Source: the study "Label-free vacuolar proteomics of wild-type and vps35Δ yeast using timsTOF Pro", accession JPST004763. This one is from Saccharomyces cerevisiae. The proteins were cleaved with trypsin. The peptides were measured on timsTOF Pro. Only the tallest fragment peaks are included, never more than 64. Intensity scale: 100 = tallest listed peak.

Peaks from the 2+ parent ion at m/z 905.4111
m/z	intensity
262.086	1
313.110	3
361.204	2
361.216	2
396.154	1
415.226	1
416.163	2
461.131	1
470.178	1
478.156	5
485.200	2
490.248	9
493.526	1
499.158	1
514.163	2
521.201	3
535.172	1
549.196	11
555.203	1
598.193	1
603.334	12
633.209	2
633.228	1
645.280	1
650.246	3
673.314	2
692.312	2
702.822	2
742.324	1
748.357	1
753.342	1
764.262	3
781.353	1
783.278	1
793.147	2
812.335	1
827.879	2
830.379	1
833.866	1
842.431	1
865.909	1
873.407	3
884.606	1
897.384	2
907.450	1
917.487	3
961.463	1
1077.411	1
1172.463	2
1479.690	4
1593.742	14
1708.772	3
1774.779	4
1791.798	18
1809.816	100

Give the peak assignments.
{"b_3-H2O": 313.11, "y_3": 361.20, "b_4-NH3": 461.13, "b_4": 478.16, "b_5-CH4SO": 485.20, "y_4": 490.25, "a_5": 521.20, "b_5": 549.20, "y_5": 603.33, "b_6-NH3": 633.21, "b_6": 650.25, "parent-CH4SO++": 873.41, "y_8": 917.49, "y_13": 1479.69, "y_14": 1593.74, "y_15": 1708.77, "parent": 1809.82}

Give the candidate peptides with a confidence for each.
TDNM(ox)ATDQNSIIEDVK
Confidence: very high, 99%
Could also be: none close

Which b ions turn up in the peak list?
b4, b5 and b6.